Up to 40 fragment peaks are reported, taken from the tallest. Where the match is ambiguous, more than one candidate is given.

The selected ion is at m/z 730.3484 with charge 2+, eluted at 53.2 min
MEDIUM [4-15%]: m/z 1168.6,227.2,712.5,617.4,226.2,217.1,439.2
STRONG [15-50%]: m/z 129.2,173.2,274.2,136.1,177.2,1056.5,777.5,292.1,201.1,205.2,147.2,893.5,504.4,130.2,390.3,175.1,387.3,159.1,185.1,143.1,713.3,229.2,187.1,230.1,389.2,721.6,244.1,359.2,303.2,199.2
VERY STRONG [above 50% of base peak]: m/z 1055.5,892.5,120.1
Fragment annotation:
- y1, 147.2
- y3, 303.2
- y4, 390.3
- y5, 504.4
- y6, 617.4
- y7, 777.5
- y7^2+, 389.2
- y8, 892.5
- y9, 1055.5
- y10, 1168.6
- b2, 205.2
- b3, 292.1
- y1-18, 129.2
- y2-17, 229.2
- b2-18, 187.1
- b3-18, 274.2
- b4-18, 387.3
- a2, 177.2
- prec-18^2+, 721.6
- immonium F, 120.1
- immonium Y, 136.1
- y8 iso1, 893.5
- y9 iso1, 1056.5
Likeliest peptide: GFSIYDC[Carbamidomethyl]INSGVK
Conf.: very high, 99%
Alternatives: none in contention
Modified residues: carbamidomethylation on C7 | Elemental formula: C64H98N16O21S | Bond coverage: 10 of 12 | Protein match: Arginine kinase (A0A913WVJ4) | Residues: 403-415

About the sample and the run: Material from Exaiptasia diaphana was analysed. Sample details: material: host tissue fraction (symbionts removed). Enzyme: trypsin. Instrument: Orbitrap Fusion Lumos (fragmentation by HCD). Fragment m/z values are accurate only to about 0.5.